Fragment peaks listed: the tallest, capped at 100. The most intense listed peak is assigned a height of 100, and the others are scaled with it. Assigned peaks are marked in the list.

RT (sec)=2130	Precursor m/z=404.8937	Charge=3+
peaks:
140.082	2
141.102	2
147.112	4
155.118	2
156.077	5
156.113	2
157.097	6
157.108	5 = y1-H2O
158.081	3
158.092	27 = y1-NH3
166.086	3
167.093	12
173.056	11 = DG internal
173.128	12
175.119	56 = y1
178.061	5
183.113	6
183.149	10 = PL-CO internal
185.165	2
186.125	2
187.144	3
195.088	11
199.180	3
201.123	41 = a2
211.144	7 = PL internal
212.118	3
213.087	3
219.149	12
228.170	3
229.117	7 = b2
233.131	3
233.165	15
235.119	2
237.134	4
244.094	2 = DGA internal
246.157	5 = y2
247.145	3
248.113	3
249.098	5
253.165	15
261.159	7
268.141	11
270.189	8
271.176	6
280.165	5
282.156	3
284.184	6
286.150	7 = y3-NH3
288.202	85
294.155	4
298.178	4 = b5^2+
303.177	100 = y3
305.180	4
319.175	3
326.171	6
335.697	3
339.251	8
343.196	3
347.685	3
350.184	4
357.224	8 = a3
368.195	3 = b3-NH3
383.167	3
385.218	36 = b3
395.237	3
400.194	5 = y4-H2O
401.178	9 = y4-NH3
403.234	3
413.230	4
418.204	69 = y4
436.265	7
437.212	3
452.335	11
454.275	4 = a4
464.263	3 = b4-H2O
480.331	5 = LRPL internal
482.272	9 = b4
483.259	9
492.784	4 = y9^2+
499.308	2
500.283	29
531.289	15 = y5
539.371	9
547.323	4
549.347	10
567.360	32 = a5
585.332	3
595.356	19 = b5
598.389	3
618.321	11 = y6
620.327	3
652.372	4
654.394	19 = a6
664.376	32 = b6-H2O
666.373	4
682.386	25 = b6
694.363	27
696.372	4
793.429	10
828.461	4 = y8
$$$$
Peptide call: DLRPLSLDGAR
P(correct): 99%
Modified residues: none | Molecular formula: C51H89N17O17 | Cleavages seen: 9 of 10 | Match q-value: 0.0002 | Protein: Serine hydroxymethyltransferase (MMYC01_205731, A0A175W0X3) | Species: Madurella mycetomatis | Precursor neutral mass: 1211.659 Da | Termini: one end was not made by the enzyme

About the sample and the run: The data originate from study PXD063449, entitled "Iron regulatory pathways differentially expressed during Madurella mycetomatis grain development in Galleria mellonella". Source organism: Madurella mycetomatis. Enzymatic digestion was performed using trypsin. How were the spectra acquired? On Q Exactive, using HCD.